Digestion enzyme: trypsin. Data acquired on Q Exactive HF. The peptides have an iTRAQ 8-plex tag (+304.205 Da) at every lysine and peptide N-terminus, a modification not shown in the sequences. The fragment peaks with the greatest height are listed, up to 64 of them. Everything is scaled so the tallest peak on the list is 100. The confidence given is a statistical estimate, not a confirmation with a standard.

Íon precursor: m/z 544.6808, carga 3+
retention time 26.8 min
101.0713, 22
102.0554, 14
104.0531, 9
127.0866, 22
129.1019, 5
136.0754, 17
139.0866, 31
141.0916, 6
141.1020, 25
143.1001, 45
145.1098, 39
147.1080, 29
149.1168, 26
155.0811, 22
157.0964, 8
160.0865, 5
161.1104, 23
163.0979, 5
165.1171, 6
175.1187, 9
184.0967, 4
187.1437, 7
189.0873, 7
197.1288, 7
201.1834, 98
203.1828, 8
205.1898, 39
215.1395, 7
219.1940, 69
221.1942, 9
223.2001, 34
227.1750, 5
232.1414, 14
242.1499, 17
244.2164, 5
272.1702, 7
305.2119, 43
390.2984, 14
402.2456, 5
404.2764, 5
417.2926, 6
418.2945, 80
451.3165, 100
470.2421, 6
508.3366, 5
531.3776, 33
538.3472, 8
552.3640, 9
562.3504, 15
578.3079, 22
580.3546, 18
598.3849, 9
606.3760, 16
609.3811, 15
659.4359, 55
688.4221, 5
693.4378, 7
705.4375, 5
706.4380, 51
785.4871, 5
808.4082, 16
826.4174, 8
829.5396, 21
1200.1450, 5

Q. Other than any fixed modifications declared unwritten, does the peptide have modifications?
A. Nope.

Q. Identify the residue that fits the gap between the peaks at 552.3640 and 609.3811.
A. The observed gap, 57.0171, agrees with the residue mass of glycine (G), 57.0215.

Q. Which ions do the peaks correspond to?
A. {"y(1) +K": 451.32, "y(2) +T": 552.36, "y(3) +G": 609.38, "y(4) +P": 706.44, "y(5)²⁺ +P": 402.25, "b(1) +I": 418.29, "b(2) +L": 531.38, "b(3) +Q": 659.44, "b(5) +LG": 829.54, "y(4)-H2O": 688.42, "y(5)-H2O": 785.49, "a(1)": 390.30, "imm(Q)": 101.07, "cleaved tag": 305.21}

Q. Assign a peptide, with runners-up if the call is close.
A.
1. ILQLGPPGTK (high, 99%)

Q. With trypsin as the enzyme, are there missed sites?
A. No missed sites.

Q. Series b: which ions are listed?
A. b1, b2, b3 and b5.